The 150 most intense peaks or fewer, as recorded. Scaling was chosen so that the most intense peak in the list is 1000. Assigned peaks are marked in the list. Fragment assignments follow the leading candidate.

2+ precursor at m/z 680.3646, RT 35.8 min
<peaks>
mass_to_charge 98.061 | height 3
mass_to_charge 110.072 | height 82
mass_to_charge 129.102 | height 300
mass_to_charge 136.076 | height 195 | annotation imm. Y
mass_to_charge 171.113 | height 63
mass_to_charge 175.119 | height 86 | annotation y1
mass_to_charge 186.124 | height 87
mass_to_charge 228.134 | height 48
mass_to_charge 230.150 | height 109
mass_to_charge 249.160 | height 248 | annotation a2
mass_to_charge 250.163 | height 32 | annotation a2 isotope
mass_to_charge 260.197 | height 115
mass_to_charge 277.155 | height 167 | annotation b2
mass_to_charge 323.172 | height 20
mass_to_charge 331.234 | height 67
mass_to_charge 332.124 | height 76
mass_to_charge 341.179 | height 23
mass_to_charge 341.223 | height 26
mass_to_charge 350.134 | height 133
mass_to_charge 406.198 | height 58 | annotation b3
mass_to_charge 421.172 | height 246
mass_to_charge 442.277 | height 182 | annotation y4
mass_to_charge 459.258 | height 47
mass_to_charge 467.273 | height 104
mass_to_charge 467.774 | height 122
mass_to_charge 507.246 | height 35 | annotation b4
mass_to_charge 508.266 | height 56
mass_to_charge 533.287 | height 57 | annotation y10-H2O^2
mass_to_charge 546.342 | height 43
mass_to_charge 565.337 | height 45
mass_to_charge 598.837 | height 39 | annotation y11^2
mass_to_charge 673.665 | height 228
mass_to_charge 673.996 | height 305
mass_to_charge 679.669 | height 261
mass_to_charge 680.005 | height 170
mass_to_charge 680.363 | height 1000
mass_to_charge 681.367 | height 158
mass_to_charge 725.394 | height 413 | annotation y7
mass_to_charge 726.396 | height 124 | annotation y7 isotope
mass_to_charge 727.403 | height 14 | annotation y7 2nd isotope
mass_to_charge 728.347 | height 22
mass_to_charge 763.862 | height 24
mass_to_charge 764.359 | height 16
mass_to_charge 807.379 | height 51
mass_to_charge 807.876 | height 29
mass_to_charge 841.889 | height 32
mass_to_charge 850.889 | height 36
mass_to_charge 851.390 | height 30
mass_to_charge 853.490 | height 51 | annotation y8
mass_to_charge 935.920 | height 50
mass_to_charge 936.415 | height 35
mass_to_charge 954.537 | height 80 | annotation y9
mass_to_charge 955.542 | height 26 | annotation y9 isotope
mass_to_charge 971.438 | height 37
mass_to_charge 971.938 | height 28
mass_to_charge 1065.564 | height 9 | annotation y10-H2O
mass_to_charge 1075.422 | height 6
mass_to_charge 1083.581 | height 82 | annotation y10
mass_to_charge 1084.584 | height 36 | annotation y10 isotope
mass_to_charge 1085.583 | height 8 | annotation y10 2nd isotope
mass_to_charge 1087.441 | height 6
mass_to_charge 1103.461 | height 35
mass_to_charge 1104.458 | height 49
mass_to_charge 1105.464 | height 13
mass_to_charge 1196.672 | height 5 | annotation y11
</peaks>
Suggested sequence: YLETKPADLGPR
Confidence in the match: 0.99
Matched intensity: 30%
From protein: tRNA-dihydrouridine(47) synthase [NAD(P)(+)]-like (Dus3l, Q91XI1)
Location: 139-150
Organism: Mus musculus
Residues the ladder does not order: P6-D8, L9-P11

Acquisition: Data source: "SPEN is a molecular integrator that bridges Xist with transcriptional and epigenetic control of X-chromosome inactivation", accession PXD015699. The sample analysed here came from Mus musculus. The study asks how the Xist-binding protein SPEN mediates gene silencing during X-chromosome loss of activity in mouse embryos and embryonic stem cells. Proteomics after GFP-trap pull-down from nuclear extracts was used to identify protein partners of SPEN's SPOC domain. Sample conditions: material: nuclear extract; extract: GFP-trap immunoprecipitate. The digest was prepared with trypsin. Spectra were acquired by HCD fragmentation; the instrument was Q Exactive HF-X.